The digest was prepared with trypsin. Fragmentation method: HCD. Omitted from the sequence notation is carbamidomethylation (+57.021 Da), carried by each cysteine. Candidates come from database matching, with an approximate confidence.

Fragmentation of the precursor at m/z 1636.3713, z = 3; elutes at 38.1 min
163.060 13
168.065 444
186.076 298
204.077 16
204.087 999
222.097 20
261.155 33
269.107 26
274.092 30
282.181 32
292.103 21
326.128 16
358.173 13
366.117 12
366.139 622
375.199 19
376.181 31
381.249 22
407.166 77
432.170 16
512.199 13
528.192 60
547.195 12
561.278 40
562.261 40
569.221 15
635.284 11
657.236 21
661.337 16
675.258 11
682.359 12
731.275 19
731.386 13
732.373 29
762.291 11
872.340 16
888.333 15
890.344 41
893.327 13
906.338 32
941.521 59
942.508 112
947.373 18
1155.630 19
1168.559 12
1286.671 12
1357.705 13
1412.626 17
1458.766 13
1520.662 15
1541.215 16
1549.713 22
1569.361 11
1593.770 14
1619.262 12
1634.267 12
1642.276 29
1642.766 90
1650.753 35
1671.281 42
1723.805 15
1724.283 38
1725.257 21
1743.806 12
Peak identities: y3 at 261.155, y4 at 375.199, y5 at 561.278, y7 at 731.386, y9 at 941.521, b2 at 269.107, b3 at 432.170, b4 at 547.195, b5 at 675.258, b6 at 762.291, b7 at 890.344, y4-NH3 at 358.173, b5-H2O at 657.236, b7-H2O at 872.340, HexNAc-2H2O oxonium at 168.065, HexNAc-H2O oxonium at 186.076, HexNAc oxonium at 204.087, HexHexNAc oxonium at 366.139, Hex2HexNAc oxonium at 528.192, Y1²⁺ at 1642.276, Y2²⁺ at 1743.806, int. PIA at 282.181, int. VPIA at 381.249, int. PPYYN at 635.284, Y1²⁺ isotope at 1642.766
Likeliest peptide: MHYDQSQPPYYNVTAMNVPIAVWNGGK plus an N-glycan near 1826 Da; its composition is open, taking the precursor as the M+1 isotope peak [fairly high]